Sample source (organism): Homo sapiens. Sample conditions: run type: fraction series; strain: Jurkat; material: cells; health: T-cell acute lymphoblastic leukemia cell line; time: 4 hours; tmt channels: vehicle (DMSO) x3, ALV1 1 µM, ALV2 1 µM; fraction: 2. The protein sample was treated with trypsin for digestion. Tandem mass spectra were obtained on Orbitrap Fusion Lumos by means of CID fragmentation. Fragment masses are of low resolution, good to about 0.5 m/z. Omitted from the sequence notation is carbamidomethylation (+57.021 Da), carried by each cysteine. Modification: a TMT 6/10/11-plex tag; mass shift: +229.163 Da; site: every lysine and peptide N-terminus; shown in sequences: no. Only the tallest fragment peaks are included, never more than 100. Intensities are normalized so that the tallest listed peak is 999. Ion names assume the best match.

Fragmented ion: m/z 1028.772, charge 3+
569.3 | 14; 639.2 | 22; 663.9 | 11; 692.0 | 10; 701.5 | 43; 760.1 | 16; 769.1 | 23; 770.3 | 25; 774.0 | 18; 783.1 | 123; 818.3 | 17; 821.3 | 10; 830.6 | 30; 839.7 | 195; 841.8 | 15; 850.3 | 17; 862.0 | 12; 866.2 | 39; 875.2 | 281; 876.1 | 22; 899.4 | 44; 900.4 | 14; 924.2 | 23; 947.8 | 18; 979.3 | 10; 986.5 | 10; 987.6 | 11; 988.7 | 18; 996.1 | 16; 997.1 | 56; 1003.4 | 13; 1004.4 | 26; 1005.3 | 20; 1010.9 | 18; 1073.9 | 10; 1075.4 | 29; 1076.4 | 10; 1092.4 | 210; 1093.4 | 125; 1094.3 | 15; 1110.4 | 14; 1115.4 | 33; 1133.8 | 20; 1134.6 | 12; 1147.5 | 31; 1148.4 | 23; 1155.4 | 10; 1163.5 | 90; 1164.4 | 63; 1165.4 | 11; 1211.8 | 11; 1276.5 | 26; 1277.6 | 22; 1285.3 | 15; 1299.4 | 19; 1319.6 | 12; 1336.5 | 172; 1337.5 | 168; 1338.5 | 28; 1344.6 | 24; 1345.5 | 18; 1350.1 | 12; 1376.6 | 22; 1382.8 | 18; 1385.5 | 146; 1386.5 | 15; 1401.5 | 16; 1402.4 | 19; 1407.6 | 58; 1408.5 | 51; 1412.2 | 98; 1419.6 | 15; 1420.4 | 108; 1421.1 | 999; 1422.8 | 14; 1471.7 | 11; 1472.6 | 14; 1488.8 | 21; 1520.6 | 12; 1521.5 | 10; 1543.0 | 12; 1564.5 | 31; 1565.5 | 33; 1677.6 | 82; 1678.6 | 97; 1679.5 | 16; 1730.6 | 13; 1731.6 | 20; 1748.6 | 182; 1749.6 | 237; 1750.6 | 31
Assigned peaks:
y12+: 1336.5
y13+ +A: 1407.6
b3+ +DMY: 639.2
b4+ +M: 770.3
b5+ +E: 899.4
b7+ +SE: 1115.4
b10+ +GGD: 1344.6
b12+ +GY: 1564.5
b12++: 783.1
b13+ +L: 1677.6
b13++: 839.7
b14+ +A: 1748.6
b14++: 875.2
b23++: 1385.5
b24++ +A: 1421.1
y10-H2O+: 1092.4
b5+ M+1: 900.4
y12+ M+1: 1337.5
b10+ M+1: 1345.5
y13+ M+1: 1408.5
b12+ M+1: 1565.5
b13+ M+1: 1678.6
b14+ M+1: 1749.6
Proposed peptide: DMYMESEGGDGYLAPENGYLM(+15.99)EAAPE (90%)
PTMs: oxidation on M21
Elemental formula: C129[13C]4H195N28[15N]O49S3
Share of listed intensity explained: 67%
Bonds covered: 10 of 25
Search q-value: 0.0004
Protein match: U1 small nuclear ribonucleoprotein 70 kDa (SNRNP70, P08621)
Precursor neutral mass: 3083.294 Da